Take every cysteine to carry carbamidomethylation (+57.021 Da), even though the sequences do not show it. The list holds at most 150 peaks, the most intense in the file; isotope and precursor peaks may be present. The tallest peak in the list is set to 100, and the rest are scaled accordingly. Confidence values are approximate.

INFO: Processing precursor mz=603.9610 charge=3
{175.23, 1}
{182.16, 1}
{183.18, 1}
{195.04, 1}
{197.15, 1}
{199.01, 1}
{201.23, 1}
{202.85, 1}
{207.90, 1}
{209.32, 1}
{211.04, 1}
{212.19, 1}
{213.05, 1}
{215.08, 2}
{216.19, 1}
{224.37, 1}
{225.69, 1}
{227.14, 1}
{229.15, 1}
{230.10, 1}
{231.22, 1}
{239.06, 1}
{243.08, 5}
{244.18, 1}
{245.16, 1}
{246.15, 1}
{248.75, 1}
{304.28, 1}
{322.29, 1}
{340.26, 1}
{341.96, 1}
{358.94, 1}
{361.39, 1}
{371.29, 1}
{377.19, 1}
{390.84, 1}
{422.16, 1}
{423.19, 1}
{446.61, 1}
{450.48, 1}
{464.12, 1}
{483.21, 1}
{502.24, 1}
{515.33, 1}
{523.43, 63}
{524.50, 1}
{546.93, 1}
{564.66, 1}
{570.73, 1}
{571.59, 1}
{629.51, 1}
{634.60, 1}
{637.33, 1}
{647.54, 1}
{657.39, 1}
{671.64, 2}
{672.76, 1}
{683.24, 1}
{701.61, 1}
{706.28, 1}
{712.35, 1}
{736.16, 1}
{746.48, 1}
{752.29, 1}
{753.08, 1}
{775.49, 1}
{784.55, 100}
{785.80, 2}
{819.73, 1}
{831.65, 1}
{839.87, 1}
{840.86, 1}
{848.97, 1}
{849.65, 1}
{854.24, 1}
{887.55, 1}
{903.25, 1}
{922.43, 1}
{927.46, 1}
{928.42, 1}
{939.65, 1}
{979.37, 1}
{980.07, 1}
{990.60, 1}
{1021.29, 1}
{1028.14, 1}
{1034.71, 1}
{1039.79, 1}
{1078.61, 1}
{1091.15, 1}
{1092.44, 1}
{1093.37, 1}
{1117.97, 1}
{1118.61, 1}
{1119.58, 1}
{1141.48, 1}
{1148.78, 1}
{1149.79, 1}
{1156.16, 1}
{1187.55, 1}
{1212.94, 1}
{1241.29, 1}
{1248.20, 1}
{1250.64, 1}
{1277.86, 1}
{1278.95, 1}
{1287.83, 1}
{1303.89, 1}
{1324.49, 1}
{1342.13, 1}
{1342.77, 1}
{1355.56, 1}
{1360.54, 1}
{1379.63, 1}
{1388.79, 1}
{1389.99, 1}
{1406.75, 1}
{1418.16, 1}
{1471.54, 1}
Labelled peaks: 784.55 y13^2, 523.43 y13^3, 243.08 b2, 215.08 a2
Top candidate: IEPEEALTM[Oxidation]TNDKFR
Match confidence: 0.90
Not ruled out: none close
Precursor error: -0.2 ppm
Explained intensity: 83%
Bonds covered: 1 of 14
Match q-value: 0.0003
Protein's organism: Bacillus subtilis
Order not fixed by the main ion series: I1-E2, P3-R15

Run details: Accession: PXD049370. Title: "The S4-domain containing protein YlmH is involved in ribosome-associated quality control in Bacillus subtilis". The biological material was derived from Bacillus subtilis subsp. subtilis str. 168. The study looks for new ribosome rescue factors in Bacillus subtilis and identifies YlmH as a ribosome-associated quality control factor. Proteomics of anti-FLAG pull-downs (YlmH-FLAG, other tagged proteins and an untagged control) confirmed that YlmH co-purifies with 50S ribosomal subunit proteins. Sample conditions: strain: 168; material: cells; medium: LB; extract: anti-FLAG affinity pull-down, in-gel tryptic digest. Peptides were produced with trypsin as the protease. Tandem mass spectra were obtained on Q Exactive Plus. The fragment scans are low resolution (about ±0.5 m/z).